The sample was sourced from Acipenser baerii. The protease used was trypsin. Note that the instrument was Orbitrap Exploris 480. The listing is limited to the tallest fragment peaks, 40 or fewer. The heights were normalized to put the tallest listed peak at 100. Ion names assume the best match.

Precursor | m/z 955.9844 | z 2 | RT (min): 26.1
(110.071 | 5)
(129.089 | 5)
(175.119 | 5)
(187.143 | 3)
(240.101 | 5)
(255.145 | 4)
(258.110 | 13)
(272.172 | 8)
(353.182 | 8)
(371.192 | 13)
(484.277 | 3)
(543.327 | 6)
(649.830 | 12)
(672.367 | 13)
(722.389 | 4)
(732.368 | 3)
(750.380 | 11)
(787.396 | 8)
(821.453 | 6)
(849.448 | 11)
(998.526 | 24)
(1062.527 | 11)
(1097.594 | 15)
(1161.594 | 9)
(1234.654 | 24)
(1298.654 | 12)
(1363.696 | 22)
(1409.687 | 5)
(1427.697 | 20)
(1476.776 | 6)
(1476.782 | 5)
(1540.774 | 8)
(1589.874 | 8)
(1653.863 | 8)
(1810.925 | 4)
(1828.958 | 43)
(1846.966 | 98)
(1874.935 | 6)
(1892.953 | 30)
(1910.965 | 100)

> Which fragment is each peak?
175.119: y1 +R
272.172: y2 +P
543.327: y5 +ASI
672.367: y6 +E
787.396: y7 +D
1062.527: y9 +M[+15.9949]K
1161.594: y10 +V
1298.654: y11 +H
649.830: y11++
1427.697: y12 +E
1540.774: y13 +I
1653.863: y14 +L
258.110: b2 +EQ
371.192: b3 +L
484.277: b4 +I
750.380: b6 +EH
849.448: b7 +V
255.145: y2-NH3
998.526: y9-CH4SO
1097.594: y10-CH4SO
1234.654: y11-CH4SO
1363.696: y12-CH4SO
1409.687: y12-H2O
1476.782: y13-CH4SO
1589.874: y14-CH4SO
240.101: b2-H2O
353.182: b3-H2O
732.368: b6-H2O
722.389: a6
821.453: a7
1910.965: parent
110.071: immonium H

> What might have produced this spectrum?
#1 EQLIEHVM[+15.9949]KDEASIPR (99%)

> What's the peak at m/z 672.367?
The peak at m/z 672.367 comes from y6, that is, the last 6 residues (EASIPR), charge 1+.

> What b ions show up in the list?
b2, b3, b4, b6 and b7.

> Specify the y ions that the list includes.
y1, y2, y5, y6, y7, y9, y10, y11, y12, y13 and y14.

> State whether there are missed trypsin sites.
1, on the C-terminal side of K9.